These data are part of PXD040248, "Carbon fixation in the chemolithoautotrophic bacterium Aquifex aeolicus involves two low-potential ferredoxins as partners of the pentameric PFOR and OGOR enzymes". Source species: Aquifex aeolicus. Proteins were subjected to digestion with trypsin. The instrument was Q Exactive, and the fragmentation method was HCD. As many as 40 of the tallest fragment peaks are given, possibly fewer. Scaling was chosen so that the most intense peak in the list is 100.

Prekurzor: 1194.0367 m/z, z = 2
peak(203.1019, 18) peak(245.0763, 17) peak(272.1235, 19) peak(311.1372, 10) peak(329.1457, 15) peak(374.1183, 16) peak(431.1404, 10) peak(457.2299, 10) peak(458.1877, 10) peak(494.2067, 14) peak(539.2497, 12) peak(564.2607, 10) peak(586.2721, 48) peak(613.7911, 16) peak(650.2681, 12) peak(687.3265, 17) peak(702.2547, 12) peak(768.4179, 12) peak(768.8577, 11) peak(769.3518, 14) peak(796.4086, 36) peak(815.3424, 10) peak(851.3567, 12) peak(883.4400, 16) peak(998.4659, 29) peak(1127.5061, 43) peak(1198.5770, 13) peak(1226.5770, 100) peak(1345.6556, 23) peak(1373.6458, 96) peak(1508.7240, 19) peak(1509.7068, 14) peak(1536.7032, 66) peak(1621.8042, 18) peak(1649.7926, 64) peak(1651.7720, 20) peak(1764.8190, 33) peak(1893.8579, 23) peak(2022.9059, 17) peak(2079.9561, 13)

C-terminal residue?
T, threonine.

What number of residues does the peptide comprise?
20 residues in total.

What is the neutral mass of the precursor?
Evaluating 2 × (m/z − 1.00728) gives 2386.059 Da.

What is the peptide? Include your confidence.
RWNEPISDEVFYLDEEGSTT (secure)

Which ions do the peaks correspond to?
m/z 1226.5770: b10
m/z 1373.6458: b11
m/z 1536.7032: b12
m/z 1649.7926: b13
m/z 586.2721: b4
m/z 1127.5061: b9
m/z 796.4086: b6
m/z 1764.8190: b14
m/z 998.4659: b8
m/z 1345.6556: a11
m/z 1893.8579: b15
m/z 203.1019: y2-H2O
m/z 1621.8042: a13
m/z 687.3265: b11^2
m/z 245.0763: internal DE
m/z 2022.9059: b16
m/z 613.7911: b10^2
m/z 883.4400: b7
m/z 374.1183: internal DEE
m/z 494.2067: y5
m/z 1198.5770: a10
m/z 768.4179: a6
m/z 851.3567: y8
m/z 539.2497: internal EVFY
m/z 768.8577: b12^2
m/z 431.1404: internal DEEG
m/z 457.2299: b3
m/z 311.1372: internal FY

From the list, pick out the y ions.
y5 and y8.

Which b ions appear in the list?
b3, b4, b6, b7, b8, b9, b10, b11, b12, b13, b14, b15 and b16.

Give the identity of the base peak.
Peak at m/z 1226.5770, assigned b10: the first 10 residues (RWNEPISDEV), charge 1+.

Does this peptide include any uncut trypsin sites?
1 missed: after R1.